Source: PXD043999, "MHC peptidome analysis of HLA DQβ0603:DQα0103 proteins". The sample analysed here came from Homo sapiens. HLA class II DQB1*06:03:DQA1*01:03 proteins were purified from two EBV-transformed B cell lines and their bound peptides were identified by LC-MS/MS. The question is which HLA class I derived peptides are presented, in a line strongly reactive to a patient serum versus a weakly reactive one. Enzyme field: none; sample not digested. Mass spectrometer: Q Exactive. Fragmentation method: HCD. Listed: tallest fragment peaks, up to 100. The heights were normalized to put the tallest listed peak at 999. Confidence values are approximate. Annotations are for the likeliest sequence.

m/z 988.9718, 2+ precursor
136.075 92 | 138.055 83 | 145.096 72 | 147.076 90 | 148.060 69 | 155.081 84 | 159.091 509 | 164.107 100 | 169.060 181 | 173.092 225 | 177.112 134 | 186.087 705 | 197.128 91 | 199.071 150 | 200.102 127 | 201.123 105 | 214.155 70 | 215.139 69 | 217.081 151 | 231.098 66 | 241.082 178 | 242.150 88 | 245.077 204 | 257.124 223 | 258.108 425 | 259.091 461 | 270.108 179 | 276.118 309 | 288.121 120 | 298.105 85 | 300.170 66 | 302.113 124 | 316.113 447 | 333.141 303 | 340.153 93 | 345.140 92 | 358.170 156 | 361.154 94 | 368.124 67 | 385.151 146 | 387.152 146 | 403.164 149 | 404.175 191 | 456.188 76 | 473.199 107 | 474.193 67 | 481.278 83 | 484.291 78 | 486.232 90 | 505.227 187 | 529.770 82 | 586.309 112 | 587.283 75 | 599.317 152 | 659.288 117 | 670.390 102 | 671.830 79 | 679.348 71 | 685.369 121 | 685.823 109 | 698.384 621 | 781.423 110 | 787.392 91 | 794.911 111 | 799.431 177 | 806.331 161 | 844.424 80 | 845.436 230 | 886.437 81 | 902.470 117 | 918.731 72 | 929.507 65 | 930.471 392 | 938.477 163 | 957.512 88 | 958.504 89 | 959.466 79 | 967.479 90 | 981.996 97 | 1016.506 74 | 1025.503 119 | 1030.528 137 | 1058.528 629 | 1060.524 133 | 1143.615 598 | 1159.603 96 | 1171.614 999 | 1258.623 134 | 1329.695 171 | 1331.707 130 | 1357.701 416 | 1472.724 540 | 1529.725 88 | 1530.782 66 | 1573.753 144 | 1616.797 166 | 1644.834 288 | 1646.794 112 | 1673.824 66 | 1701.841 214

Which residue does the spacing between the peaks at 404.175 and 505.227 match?
It works out to 101.052, which fits threonine (T) (residue mass 101.048).

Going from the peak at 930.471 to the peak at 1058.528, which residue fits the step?
With a residue mass of 128.059, glutamine (Q) matches the gap of 128.057.

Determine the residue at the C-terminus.
Glutamate, i.e. E.

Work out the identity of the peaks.
148.060 → y1
276.118 → y2
333.141 → y3
404.175 → y4
505.227 → y5
806.331 → y7
486.232 → b4
599.317 → b5
698.384 → b6
799.431 → b7
930.471 → b8
1058.528 → b9
529.770 → b9^2
1171.614 → b10
586.309 → b10^2
1357.701 → b11
679.348 → b11^2
1472.724 → b12
1573.753 → b13
787.392 → b13^2
1644.834 → b14
1701.841 → b15
258.108 → y2-18
259.091 → y2-17
316.113 → y3-17
387.152 → y4-17
781.423 → b7-18
670.390 → a6
1143.615 → a10
1329.695 → a11
1673.824 → a15
145.096 → int TA-28
155.081 → int TA-18
173.092 → int TA
186.087 → int GQ
199.071 → int DT-18
201.123 → int VT
214.155 → int QI-28
217.081 → int DT
242.150 → int QI
257.124 → int AGQ
270.108 → int DTA-18
288.121 → int DTA
300.170 → int IW
302.113 → int WD
345.140 → int DTAG
358.170 → int TAGQ
361.154 → int TMQ
385.151 → int WDT-18
403.164 → int WDT
484.291 → int DRLV
159.091 → immonium W

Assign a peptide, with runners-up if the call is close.
VDDRLVTMQIWDTAGQE
Estimated confidence: confident

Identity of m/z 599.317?
The ion b5 gives the peak at m/z 599.317; it corresponds to the first 5 residues (VDDRL), charge 1+.

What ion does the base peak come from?
Identity of m/z 1171.614: b10 - the first 10 residues (VDDRLVTMQI), charge 1+.